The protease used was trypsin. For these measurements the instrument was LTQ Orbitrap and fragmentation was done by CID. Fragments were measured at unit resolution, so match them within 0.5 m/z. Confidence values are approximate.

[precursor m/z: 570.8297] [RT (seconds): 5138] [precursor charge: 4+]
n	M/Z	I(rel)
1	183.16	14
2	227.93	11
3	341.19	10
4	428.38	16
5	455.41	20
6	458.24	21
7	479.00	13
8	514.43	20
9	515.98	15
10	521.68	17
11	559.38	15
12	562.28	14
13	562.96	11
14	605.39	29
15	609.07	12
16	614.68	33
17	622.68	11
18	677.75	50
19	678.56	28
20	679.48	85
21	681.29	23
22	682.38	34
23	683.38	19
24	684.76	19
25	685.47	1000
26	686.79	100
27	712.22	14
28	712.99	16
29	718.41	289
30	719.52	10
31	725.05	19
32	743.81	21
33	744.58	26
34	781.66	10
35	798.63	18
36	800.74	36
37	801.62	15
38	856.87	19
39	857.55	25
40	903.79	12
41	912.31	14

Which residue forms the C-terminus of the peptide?
Lysine, i.e. K.

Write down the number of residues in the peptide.
20 residues.

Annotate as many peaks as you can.
458.24 y4, 605.39 y5, 718.41 y6, 686.79 y12^2, 743.81 y13^2, 800.74 y14^2, 614.68 y16^3, 685.47 y18^3, 681.29 b6, 455.41 b8^2, 679.48 y18-NH3^3 or y18-H2O^3, 719.52 y6+i

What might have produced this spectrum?
KVPDKLLDQTSVTHLFPITK [99%]

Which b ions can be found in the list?
b6 and b8.

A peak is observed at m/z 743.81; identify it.
m/z 743.81 is assigned as y13^2, that is, the last 13 residues (DQTSVTHLFPITK), charge 2+.

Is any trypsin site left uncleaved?
Missed after K1 and K5; count 2.

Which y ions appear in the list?
y4, y5, y6, y12, y13, y14, y16 and y18.